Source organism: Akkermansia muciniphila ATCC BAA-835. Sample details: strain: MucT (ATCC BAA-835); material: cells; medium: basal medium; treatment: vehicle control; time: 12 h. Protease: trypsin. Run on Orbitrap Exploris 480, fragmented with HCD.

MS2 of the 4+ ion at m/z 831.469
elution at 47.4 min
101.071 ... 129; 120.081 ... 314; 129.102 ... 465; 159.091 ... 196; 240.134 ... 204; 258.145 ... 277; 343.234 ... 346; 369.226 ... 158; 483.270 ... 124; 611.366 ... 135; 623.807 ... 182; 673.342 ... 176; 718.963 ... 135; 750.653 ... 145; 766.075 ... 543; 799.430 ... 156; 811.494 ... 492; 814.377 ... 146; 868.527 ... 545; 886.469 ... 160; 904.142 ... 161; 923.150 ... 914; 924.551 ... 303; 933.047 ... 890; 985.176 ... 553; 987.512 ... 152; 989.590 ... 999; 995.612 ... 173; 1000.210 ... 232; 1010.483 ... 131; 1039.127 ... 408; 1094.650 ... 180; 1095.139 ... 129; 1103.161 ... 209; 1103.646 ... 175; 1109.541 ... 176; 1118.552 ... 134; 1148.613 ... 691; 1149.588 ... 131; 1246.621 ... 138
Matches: {"AKTGAEQISTMQVLENGQVVLIRLEGITPVK": 0.90}
Molecular formula: C145H252N40O46S
Calculated mass: 3321.8330 Da
Backbone bonds with an ion: 11 of 30
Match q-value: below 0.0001
Order taken from the database: A1-I8, G17-Q18, V19-T28, P29-K31
Identified fragments: 101.071 is immonium Q; 129.102 is y(1)-H2O; 343.234 is y(3); 623.807 is b(12)++; 673.342 is b(13)++; 718.963 is y(13)++; 799.430 is b(8); 811.494 is y(15)++; 868.527 is y(16)++; 886.469 is b(9); 933.047 is y(17)++; 987.512 is b(10); 989.590 is y(18)++; 1039.127 is y(19)++; 1094.650 is y(20)-NH3++; 1103.161 is y(20)++; 1118.552 is b(11); 1246.621 is b(12)
Looks chimeric with: IGSLWGGDLEPGGWKFLDDADVALSLKNPPR, 4+, precursor 831.68. Ions: 258.145 is b(3); 369.226 is y(3); 483.270 is y(4); 611.366 is y(5)